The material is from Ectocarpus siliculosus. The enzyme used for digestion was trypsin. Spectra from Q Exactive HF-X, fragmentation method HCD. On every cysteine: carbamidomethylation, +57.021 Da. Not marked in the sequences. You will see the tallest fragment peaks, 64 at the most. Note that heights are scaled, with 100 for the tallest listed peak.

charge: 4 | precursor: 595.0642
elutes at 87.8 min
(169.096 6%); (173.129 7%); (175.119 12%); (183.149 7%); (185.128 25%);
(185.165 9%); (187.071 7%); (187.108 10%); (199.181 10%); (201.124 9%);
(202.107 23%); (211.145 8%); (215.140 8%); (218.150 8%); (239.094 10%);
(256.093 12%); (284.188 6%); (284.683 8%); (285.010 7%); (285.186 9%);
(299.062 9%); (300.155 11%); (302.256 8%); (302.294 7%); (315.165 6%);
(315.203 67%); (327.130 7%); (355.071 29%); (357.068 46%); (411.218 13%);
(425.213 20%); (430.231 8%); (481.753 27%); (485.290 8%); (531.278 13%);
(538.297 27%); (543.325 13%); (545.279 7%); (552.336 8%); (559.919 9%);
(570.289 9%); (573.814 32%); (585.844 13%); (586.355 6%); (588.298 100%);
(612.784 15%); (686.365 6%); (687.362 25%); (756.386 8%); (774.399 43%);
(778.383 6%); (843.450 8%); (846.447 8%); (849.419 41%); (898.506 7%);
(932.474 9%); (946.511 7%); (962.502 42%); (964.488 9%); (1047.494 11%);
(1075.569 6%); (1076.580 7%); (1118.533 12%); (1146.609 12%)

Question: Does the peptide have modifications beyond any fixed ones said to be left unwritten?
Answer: Yep: oxidation on M1.

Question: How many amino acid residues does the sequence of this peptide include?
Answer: The peptide has 23 residues.

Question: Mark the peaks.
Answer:
mz,ion
218.150,y2
315.203,y3
430.231,y4
531.278,y5
588.298,y6
687.362,y7
774.399,y8
932.474,y10
1047.494,y11
1118.533,y12
778.383,b6
849.419,b7
425.213,b7²⁺
962.502,b8
481.753,b8²⁺
538.297,b9²⁺
573.814,b10²⁺
201.124,y2-NH3
570.289,y6-H2O
756.386,y8-H2O
898.506,b8-CH4SO
169.096,int. PA
183.149,int. PL-CO
185.128,int. AL
187.071,int. AD
187.108,int. SV
211.145,int. PL
300.155,int. LAD
315.165,int. ASVG

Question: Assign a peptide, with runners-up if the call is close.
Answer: M[Oxidation]EKPLYALLALADSASVGTDPAK - 99%

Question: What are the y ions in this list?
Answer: y2, y3, y4, y5, y6, y7, y8, y10, y11 and y12.

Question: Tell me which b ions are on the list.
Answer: b6, b7, b8, b9 and b10.

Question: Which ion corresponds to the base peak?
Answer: m/z 588.298 is assigned as y6, that is, the last 6 residues (GTDPAK), charge 1+.

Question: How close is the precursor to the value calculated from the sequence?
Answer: Theory gives m/z 595.0634; the error is then +1.3 ppm.